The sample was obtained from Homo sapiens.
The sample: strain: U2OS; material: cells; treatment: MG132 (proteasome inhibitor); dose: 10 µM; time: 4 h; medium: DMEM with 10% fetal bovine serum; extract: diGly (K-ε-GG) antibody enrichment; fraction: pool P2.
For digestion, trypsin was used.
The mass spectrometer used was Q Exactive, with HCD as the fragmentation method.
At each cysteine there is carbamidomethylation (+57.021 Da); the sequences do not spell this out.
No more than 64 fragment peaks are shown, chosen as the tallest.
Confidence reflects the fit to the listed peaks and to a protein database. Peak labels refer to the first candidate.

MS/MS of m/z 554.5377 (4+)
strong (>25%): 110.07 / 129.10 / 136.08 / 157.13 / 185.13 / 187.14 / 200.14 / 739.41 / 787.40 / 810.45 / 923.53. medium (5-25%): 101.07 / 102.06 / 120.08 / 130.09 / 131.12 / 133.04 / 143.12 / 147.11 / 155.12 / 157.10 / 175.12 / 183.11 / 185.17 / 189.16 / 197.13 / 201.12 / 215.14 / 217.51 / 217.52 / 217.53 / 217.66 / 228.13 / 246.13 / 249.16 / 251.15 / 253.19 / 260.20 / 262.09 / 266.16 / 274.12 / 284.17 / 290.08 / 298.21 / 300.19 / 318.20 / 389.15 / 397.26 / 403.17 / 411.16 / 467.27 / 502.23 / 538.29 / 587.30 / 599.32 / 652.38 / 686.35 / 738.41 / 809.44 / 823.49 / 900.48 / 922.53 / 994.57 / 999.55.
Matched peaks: a2 (200.14), H immonium (110.07), y1-H2O (129.10), y7 (787.40), int CEV (389.15), int IAL (298.21), C(cam) immonium (133.04), y8 (900.48), y6 (686.35), y2 (284.17), y1 (147.11), b2 (228.13), y1-NH3 (130.09), y5 (599.32), E immonium (102.06), int LCE (403.17), y2-H2O (266.16), int LCEV (502.23), y9 (999.55), y3 (397.26), int K[GG]CIA (587.30)
Match: NLK[GG]CIALCEVITSSDLHK
Conf.: confident, 99%
Chemical formula: C93H159N27O31S2
Calculated monoisotopic mass: 2214.1137 Da
Mass error: +3.6 ppm
Backbone bonds with an ion: 9 of 17
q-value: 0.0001
Protein: Protein mono-ADP-ribosyltransferase PARP8 (PARP8, Q8N3A8)
Position in protein: 784-801
Taxon: Homo sapiens
Precursor neutral mass: 2214.122 Da
Stretches of unproven order: N1-L2, K3-E9, S14-D15